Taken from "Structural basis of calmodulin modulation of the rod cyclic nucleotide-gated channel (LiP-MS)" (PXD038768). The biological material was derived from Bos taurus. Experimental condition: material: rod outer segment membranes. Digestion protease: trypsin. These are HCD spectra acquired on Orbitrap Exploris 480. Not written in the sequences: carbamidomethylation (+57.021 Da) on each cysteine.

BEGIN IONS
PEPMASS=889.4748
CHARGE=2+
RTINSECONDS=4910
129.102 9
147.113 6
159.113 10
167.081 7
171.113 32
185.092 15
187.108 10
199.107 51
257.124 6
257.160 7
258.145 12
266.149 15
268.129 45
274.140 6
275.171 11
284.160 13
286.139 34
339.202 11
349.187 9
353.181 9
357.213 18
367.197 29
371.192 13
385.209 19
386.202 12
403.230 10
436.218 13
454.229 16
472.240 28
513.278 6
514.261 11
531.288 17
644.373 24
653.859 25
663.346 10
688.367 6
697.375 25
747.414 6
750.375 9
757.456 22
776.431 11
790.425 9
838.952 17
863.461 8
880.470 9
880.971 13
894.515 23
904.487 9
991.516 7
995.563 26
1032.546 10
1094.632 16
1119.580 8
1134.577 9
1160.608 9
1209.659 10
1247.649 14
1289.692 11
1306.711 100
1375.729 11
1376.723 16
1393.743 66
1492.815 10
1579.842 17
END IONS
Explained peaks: 1306.711 (y11+), 1393.743 (y12+), 199.107 (b2+), 268.129 (b3-H2O+), 286.139 (b3+), 171.113 (a2+), 367.197 (b4-H2O+), 472.240 (b5+), 995.563 (y8+), 697.375 (y12++), 653.859 (y11++), 644.373 (y5+), 894.515 (y7+), 757.456 (y6+), 385.209 (b4+), 357.213 (a4+), 1579.842 (y14+), 838.952 (y15++), 531.288 (y4+), 454.229 (b5-H2O+), 1376.723 (y12-NH3+), 1094.632 (y9+), 185.092 (internal-PS), 266.149 (internal-PSV-H2O), 371.192 (internal-PSVS), 880.971 (precursor-H2O++ isotope), 284.160 (internal-PSV), 258.145 (a3+), 386.202 (y3-NH3+), 1375.729 (b13+), 1289.692 (y11-NH3+), 514.261 (y4-NH3+), 275.171 (y2+), 187.108 (internal-SV), 663.346 (internal-PDVTHL), 159.113 (internal-SV-CO), 403.230 (y3+), 1209.659 (y10+), 1492.815 (y13+), 790.425 (y14++), 129.102 (y1-H2O+), 1134.577 (b11+), 880.470 (precursor-H2O++), 257.160 (y2-H2O+), 167.081 (internal-PS-H2O), 513.278 (y4-H2O+), 274.140 (internal-SVS), 147.113 (y1+), 257.124 (internal-QQ), 688.367 (b13++)
Assignment: TPSVSPDVTHLLQQQK, almost certain, 99%
Molecular formula: C77H128N22O26
Cleavages seen: 15 of 15
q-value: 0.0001
Protein match: Retinal-specific phospholipid-transporting ATPase ABCA4 (ABCA4, F1MWM0)